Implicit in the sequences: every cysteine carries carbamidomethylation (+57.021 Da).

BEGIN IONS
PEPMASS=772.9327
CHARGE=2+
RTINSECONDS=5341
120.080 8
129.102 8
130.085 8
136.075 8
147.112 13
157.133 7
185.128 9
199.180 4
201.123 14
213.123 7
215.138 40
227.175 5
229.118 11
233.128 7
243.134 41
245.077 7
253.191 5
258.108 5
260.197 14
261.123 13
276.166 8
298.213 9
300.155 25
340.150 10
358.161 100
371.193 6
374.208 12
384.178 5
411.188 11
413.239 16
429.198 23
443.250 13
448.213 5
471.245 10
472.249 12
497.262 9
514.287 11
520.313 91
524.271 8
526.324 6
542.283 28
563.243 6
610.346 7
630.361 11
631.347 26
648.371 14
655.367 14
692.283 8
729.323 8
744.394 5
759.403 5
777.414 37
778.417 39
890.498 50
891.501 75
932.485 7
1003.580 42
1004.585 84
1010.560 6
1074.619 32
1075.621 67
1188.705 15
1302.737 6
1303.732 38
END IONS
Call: LEDLALLEQPYIK (very strong, 99%)
Modified residues: none
Molecular formula: C72H117N15O22
Error: +0.7 ppm
Bonds covered: 10 of 12
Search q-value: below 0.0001
Neutral mass: 1543.851 Da
Peak labels:
129.102 y1-H2O
130.085 y1-NH3
136.075 imm. Y
147.112 y1
157.133 int LA-CO
185.128 int LA
199.180 int LL-CO
201.123 int DL-CO
215.138 a2
227.175 int LL
229.118 int DL
233.128 int PY-CO
243.134 b2
245.077 int ED
258.108 int EQ
260.197 y2
261.123 int PY
298.213 int LAL
300.155 int DLA
340.150 b3-H2O
358.161 b3
371.193 int LEQ
374.208 int PYI
413.239 int DLAL
429.198 int EDLA
443.250 a4
471.245 b4
514.287 a5
520.313 y4
524.271 b5-H2O
542.283 b5
631.347 y5-NH3
648.371 y5
655.367 b6
759.403 y6-H2O
777.414 y6
890.498 y7
1003.580 y8
1074.619 y9
1302.737 y11

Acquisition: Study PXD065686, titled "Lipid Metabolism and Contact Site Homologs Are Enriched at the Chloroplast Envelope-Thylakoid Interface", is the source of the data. The sample analysed here came from Lathyrus oleraceus. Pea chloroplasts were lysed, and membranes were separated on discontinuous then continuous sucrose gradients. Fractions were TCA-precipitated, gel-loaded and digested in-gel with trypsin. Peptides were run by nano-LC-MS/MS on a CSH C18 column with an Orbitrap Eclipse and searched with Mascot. The sample: material: chloroplast membrane fraction; extract: sucrose gradient membrane fraction, in-gel tryptic digest. Digestion: trypsin. The data come from Orbitrap Eclipse.